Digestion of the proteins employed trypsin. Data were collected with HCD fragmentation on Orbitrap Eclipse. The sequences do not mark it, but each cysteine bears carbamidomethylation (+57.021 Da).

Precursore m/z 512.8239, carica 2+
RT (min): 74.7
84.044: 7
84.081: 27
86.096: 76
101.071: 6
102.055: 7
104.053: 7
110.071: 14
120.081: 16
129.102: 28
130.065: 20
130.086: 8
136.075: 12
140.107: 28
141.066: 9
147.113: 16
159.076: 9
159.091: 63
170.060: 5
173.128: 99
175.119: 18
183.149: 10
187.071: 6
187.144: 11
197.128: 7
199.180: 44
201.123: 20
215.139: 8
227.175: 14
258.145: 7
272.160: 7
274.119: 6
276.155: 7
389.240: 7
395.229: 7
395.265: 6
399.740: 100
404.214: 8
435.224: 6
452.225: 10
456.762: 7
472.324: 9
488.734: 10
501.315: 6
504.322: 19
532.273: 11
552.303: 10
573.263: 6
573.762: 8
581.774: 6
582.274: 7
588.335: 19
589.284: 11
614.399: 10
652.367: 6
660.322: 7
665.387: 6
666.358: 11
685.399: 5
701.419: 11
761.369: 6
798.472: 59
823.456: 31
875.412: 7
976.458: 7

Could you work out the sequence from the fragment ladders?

Taking the precursor at m/z 512.8239 with its charge of 2+, we get a neutral mass of 1023.633 Da.

y ions, from the C-terminus, starting at water plus a proton (19.018):
y1 147.113: +128.095 = K
y2 276.155: +129.042 = E
y? 404.214: +128.059 = a gap that could be Q, or A + G
y? 588.335: +184.121 = a gap that could be A + L/I
y? 701.419: +113.084 = L/I
y? 798.472: +97.053 = P
How far from the last y ion to MH+? 226.17 = a gap consistent with L/I + L/I

Sequence with mass gaps: {226.17}PL{184.121}{128.059}EK. Each L may be isoleucine.

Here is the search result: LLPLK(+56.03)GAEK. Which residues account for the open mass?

Gap 226.17 -> LL (226.168)
Gap 184.121 -> K(+56.03) (184.121)
Gap 128.059 -> GA (128.059)
Calculated mass 1023.633 Da; observed 1023.633 Da.

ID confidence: probable, 90%
Peak assignments: 84.04: imm. E-H2O, 84.08: imm. K-NH3, 86.10: imm. L/I, 102.06: imm. E, 129.10: y1-H2O, 130.09: y1-NH3, 147.11: y1, 199.18: a2, 227.18: b2, 258.15: y2-H2O, 276.16: y2, 395.27: int. PLK(+56.03), 399.74: y7 2+, 404.21: y4, 588.34: y5, 652.37: int. PLK(+56.03)GAE, 701.42: y6, 798.47: y7